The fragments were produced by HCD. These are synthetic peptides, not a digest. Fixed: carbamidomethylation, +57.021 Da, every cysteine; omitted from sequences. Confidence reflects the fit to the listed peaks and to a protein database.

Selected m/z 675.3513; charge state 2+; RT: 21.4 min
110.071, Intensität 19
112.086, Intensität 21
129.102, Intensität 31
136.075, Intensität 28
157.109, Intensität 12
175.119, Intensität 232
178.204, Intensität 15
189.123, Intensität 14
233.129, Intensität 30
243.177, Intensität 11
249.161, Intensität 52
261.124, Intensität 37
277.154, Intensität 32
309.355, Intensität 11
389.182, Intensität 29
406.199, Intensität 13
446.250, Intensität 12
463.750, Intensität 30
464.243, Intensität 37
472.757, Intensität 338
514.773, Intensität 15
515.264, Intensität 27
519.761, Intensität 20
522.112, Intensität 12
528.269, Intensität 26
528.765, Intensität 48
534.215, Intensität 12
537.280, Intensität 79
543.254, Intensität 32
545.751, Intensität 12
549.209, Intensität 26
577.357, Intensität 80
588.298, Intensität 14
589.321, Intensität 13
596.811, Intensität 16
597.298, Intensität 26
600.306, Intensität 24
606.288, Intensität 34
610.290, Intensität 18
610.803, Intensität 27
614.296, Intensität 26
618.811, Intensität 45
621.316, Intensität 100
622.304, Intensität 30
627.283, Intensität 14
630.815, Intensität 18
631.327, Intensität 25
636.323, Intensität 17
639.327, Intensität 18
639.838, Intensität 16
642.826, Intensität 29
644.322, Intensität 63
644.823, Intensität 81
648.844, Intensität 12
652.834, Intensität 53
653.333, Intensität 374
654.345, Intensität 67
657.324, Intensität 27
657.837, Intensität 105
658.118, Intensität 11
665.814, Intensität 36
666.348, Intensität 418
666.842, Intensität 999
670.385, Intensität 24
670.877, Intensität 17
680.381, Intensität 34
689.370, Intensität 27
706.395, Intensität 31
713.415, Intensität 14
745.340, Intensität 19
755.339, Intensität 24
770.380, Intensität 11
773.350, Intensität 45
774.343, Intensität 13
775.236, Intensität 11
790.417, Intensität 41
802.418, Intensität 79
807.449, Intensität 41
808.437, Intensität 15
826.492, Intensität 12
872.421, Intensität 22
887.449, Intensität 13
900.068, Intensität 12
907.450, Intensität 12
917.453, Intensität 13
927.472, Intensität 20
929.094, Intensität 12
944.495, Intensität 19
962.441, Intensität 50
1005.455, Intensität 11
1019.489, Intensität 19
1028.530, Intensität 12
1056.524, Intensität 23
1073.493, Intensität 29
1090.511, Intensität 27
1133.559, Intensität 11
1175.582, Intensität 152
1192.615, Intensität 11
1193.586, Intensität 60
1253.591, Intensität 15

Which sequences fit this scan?
- LYEHTEVFRR: 99%

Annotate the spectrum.
110.071 (imm. H) | 112.086 (imm. R-17) | 136.075 (imm. Y) | 157.109 (y1-18) | 175.119 (y1) | 249.161 (a2) | 277.154 (b2) | 406.199 (b3) | 463.750 (y7-18(2+)) | 464.243 (y7-17(2+)) | 472.757 (y7(2+)) | 515.264 (a4) | 528.269 (y8-18(2+)) | 528.765 (y8-17(2+)) | 537.280 (y8(2+)) | 543.254 (b4) | 577.357 (y4) | 588.298 (b9(2+)) | 610.290 (y9-17(2+)) | 618.811 (y9(2+)) | 666.348 (p-18(2+)) | 666.842 (p-17(2+)) | 689.370 (y5-17) | 706.395 (y5) | 755.339 (b6-18) | 773.350 (b6) | 790.417 (y6-17) | 807.449 (y6) | 872.421 (b7) | 927.472 (y7-17) | 944.495 (y7) | 1019.489 (b8) | 1056.524 (y8-17) | 1175.582 (b9)

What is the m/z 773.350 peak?
The identity of the m/z 773.350 peak is b6: the first 6 residues (LYEHTE), charge 1+.

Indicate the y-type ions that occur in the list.
y1, y4, y5, y6, y7, y8 and y9.